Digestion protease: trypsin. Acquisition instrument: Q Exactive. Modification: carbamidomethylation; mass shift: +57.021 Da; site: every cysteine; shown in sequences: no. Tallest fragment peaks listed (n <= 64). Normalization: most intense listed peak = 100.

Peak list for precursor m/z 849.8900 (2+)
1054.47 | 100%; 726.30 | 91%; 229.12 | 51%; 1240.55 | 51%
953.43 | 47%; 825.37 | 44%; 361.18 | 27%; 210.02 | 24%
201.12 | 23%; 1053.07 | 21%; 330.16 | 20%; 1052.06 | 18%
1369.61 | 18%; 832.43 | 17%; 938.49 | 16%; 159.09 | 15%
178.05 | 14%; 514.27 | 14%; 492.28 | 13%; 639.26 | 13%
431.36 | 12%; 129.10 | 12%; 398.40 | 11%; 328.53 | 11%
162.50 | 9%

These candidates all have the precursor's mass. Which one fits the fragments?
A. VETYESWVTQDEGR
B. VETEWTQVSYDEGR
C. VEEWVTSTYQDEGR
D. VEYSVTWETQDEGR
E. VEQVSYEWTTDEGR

Answer: B, VETEWTQVSYDEGR. Matched b and y ion counts: 4 for A, 10 for B, 2 for C, 2 for D and 2 for E.

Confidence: 90%
Ion assignments: {"y3+": 361.18, "y5+": 639.26, "y6+": 726.30, "y7+": 825.37, "y8+": 953.43, "y9+": 1054.47, "y10+": 1240.55, "y11+": 1369.61, "b2+": 229.12, "b3+": 330.16, "a2+": 201.12, "imm(W)": 159.09}